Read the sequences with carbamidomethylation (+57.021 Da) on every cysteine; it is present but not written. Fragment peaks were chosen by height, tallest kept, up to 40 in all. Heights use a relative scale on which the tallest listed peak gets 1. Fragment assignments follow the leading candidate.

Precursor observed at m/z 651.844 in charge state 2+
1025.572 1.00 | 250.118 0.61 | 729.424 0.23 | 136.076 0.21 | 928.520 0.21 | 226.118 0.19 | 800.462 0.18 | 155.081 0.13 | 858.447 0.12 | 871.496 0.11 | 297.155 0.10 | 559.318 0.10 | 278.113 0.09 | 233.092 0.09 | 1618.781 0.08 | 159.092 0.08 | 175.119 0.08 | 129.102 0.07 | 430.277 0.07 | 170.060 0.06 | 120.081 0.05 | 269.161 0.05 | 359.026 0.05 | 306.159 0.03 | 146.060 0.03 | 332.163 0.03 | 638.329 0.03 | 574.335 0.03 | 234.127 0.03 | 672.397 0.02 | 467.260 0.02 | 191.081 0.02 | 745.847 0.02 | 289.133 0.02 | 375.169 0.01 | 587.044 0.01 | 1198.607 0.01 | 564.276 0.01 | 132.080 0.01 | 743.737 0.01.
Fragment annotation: y1 +R = 175.119 | y4 +AAL = 430.277 | y5 +E = 559.318 | y6 +L = 672.397 | y7 +G = 729.424 | y8 +A = 800.462 | y9 +A = 871.496 | y10 +G = 928.520 | y11 +P = 1025.572 | b2 +NY = 278.113 | b3 +P = 375.169 | a2 = 250.118 | int PG = 155.081 | int PGA = 226.118 | int PGAA = 297.155 | int PGAAGL = 467.260 | immonium Y = 136.076
Proposed sequence: NYPGAAGLEAALR
Reliability: 99%
Chemical formula: C57H91N17O18
Calculated mass: 1301.6728 Da
Source protein: Putative cysteine desulfurase (csd, A0A060HNY5)
Organism: Nitrososphaera viennensis
Precursor neutral mass: 1301.673 Da
Order taken from the database: N1-Y2, A10-L12

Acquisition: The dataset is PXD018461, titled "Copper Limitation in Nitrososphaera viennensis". The biological source of the sample is Nitrososphaera viennensis EN76. Sample conditions: strain: EN76; material: cells; treatment: copper limitation (TETA chelator); time: 13 days; extract: TRIzol protein extract. The proteins had been digested by trypsin. Mass spectrometer: Q Exactive Plus. Fragments with a clear isotope pattern were recalculated as singly charged ions.